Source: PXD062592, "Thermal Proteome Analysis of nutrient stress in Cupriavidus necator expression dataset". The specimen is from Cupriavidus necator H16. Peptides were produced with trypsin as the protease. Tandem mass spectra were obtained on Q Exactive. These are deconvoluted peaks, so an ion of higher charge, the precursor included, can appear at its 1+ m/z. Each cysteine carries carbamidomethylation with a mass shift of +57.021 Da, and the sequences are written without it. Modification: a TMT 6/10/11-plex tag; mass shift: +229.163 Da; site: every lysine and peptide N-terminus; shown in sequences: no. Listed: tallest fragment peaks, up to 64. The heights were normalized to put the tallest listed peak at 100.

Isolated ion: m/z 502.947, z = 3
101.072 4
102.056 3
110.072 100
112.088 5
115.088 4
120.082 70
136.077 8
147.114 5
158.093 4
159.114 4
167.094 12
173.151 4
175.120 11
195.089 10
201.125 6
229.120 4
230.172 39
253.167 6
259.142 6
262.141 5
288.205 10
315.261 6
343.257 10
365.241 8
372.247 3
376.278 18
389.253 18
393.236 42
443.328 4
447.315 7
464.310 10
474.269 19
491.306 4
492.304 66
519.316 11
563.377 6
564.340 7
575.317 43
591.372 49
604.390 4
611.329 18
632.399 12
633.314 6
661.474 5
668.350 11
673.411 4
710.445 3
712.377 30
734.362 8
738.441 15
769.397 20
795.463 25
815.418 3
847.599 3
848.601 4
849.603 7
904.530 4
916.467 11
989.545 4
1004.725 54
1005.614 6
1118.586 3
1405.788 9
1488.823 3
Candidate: YVVFGHGEIRT [0.99]
PTMs: only the fixed ones | Chemical formula: C67[13C]4H108N17[15N]O18 | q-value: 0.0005 | From protein: Gamma-glutamyl phosphate reductase (proA, Q0K710) | Organism: Cupriavidus necator | Precursor neutral mass: 1505.819 Da
Assignments: 102.06: y1-H2O, 110.07: immonium H, 112.09: immonium R-NH3, 120.08: immonium F, 136.08: immonium Y, 167.09: int. GH-CO, 195.09: int. GH, 230.17: cleaved tag, 259.14: y2-NH3, 365.24: a1, 389.25: y3, 393.24: b1, 464.31: a2, 492.30: b2, 563.38: a3, 575.32: y5, 591.37: b3, 710.45: a4, 712.38: y6, 738.44: b4, 769.40: y7, 795.46: b5, 916.47: y8, 989.55: b7, 1118.59: b8